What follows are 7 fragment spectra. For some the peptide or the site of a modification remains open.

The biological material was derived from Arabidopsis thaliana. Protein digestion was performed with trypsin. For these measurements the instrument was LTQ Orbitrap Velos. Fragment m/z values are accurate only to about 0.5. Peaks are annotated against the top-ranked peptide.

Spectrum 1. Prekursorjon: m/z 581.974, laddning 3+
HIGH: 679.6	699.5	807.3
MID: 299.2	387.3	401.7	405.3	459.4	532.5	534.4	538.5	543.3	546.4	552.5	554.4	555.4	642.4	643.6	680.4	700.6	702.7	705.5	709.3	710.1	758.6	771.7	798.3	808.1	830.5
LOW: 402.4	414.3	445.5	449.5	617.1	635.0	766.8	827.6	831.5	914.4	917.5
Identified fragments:
a2: 299.2
y4: 387.3
y8-H2O++: 405.3
y8++: 414.3
b7++: 459.4
y5: 543.3
y6: 642.4
b11++: 679.6
y7: 699.5
y7 M+1: 700.6
y13++: 709.3
b13++: 771.7
b14++: 807.3
y8: 827.6
b6: 830.5
b6 M+1: 831.5
y9: 914.4
b7: 917.5
Peptide: YYKDFLSQGVRPSAL, 99%
Cleavages seen: 9 of 14; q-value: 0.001; Neutral mass: 1742.900 Da

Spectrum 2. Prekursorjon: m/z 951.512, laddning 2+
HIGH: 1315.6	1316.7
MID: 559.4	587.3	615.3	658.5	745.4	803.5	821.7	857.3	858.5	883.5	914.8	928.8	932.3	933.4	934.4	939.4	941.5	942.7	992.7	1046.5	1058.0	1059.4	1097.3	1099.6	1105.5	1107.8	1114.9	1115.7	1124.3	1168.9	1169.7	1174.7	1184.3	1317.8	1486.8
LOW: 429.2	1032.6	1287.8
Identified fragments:
a6: 559.4
b6: 587.3
y10++: 658.5
y6: 745.4
y14++: 821.7
precursor-H2O++: 942.7
y10: 1315.6
b13: 1486.8
Peptide: IFVGGLPYYFTEVQIR, 60%
Neutral mass: 1901.009 Da

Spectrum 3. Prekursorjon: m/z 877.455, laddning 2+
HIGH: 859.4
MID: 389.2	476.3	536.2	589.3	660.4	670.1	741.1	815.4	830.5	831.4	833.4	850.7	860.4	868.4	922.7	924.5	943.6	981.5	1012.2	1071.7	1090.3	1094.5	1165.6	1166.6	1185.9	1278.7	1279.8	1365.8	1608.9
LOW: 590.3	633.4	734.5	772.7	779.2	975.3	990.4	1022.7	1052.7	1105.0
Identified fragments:
y3: 389.2
y4: 476.3
b5-H2O: 536.2
y5: 589.3
y5 M+1: 590.3
y6: 660.4
y8: 830.5
precursor-H2O++: 868.4
b8: 924.5
y9: 943.6
b9: 981.5
y10: 1071.7
b10: 1094.5
b11: 1165.6
b11 M+1: 1166.6
b12: 1278.7
b12 M+1: 1279.8
b13: 1365.8
Peptide: (fo)-FGYSAEQLGLALSLEK, 85%
Cleavages seen: 8 of 15; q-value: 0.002; Neutral mass: 1752.895 Da

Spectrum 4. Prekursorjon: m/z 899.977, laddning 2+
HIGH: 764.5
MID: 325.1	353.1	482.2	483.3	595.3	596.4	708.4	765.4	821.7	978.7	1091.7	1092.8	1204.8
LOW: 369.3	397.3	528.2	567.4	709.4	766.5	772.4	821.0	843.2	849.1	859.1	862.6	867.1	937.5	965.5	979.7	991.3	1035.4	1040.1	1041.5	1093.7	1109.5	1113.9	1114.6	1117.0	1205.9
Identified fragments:
a2: 325.1
b2: 353.1
b3: 482.2
b3 M+1: 483.3
a4: 567.4
b4: 595.3
b5: 708.4
b5 M+1: 709.4
y7: 764.5
y7 M+1: 765.4
b6: 821.7
y8-NH3: 862.6
y9: 978.7
y9 M+1: 979.7
b8: 1035.4
y10: 1091.7
y10 M+1: 1092.8
b9-H2O: 1114.6
y11: 1204.8
y11 M+1: 1205.9
Peptide: (+26)-YYEIILVDPAHNAVR, 90%
Cleavages seen: 6 of 14; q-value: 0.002; Neutral mass: 1797.939 Da

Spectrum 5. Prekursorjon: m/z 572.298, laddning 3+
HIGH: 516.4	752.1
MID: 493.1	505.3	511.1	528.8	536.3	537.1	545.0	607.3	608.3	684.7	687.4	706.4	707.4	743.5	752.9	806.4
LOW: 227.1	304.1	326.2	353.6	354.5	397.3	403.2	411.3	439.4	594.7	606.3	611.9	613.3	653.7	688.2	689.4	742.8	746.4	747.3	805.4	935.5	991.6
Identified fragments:
y5++: 304.1
y7++: 403.2
y4: 493.1
b9++: 505.3
y9++: 516.4
y5: 607.3
b11++: 611.9
b6: 684.7
y12++: 687.4
y6: 706.4
y13++: 752.1
y7: 805.4
b9-H2O: 991.6
Peptide: (ac)-GIETKLPEVVNC(cam)SAR, 80%
Neutral mass: 1713.872 Da

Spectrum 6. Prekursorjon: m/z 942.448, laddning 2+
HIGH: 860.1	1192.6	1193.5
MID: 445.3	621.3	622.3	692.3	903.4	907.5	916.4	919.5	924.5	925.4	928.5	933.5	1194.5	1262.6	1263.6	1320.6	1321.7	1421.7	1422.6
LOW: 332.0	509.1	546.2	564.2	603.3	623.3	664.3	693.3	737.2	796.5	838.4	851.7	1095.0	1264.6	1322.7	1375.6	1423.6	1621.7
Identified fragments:
b3-H2O: 332.0
b4-H2O: 445.3
y5: 509.1
b5-H2O: 546.2
b5: 564.2
b6-H2O: 603.3
b6: 621.3
y6: 622.3
y6 M+1: 623.3
a7: 664.3
b7: 692.3
b7 M+1: 693.3
y7: 737.2
y8: 838.4
y17++: 860.1
precursor-H2O++: 933.5
y11: 1192.6
y11 M+1: 1193.5
b12: 1262.6
y12: 1263.6
y12 M+1: 1264.6
y13: 1320.6
y13 M+1: 1321.7
b13: 1375.6
y14: 1421.7
y14 M+1: 1422.6
y16: 1621.7
Peptide: (fo)-HPSITGAPQETDIGGGYR, 90%
Cleavages seen: 10 of 17; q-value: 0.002; Neutral mass: 1882.881 Da

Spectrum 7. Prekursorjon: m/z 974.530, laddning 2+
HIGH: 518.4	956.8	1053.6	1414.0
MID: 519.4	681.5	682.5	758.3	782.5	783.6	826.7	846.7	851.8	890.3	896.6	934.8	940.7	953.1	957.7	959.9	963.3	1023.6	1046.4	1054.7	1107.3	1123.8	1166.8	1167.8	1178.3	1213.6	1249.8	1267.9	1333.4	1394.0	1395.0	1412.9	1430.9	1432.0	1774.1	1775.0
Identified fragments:
y4: 518.4
y4 M+1: 519.4
y5: 681.5
y6: 782.5
y6 M+1: 783.6
b8: 826.7
b9: 940.7
b10: 1053.6
b10 M+1: 1054.7
b11: 1166.8
b12-H2O: 1249.8
b12: 1267.9
y12: 1394.0
y12 M+1: 1395.0
b13-H2O: 1412.9
b13: 1430.9
b13 M+1: 1432.0
b16: 1774.1
b16 M+1: 1775.0
Peptide: (ac)-EAVNVSLANLLTYPFVR, 85%
Cleavages seen: 8 of 16; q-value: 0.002; Neutral mass: 1947.045 Da